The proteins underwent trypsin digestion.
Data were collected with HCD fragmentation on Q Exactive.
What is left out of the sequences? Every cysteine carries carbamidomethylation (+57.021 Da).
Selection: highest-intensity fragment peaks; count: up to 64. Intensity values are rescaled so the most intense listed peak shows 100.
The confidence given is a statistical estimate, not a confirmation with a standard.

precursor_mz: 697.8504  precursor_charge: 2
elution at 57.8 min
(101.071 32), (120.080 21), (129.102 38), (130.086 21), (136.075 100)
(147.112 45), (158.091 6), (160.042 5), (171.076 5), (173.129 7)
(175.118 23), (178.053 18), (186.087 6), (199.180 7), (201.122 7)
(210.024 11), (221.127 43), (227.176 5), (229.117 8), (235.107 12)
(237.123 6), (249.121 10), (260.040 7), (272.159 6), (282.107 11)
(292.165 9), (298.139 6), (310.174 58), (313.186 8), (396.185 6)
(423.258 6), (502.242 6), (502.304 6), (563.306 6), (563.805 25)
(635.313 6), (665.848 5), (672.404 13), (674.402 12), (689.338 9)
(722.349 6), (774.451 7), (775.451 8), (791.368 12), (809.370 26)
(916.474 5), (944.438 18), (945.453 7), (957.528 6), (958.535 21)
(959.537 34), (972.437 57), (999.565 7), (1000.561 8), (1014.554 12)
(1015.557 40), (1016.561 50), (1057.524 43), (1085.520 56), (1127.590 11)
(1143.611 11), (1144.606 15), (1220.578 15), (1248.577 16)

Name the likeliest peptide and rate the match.
RVESYSSYIYK
Conf.: high, 99%

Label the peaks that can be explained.
ion	m/z
y1	147.112
y2	310.174
y3	423.258
b5	635.313
b6	722.349
b7	809.370
b8	972.437
b9	1085.520
b10	1248.577
y1-H2O	129.102
y1-NH3	130.086
y2-H2O	292.165
y10-H2O	1220.578
b7-H2O	791.368
b7-H2O++	396.185
a8	944.438
a9	1057.524
prec-NH3++	689.338
immonium Y	136.075

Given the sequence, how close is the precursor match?
With a calculated m/z of 697.8512, the error comes to -1.1 ppm.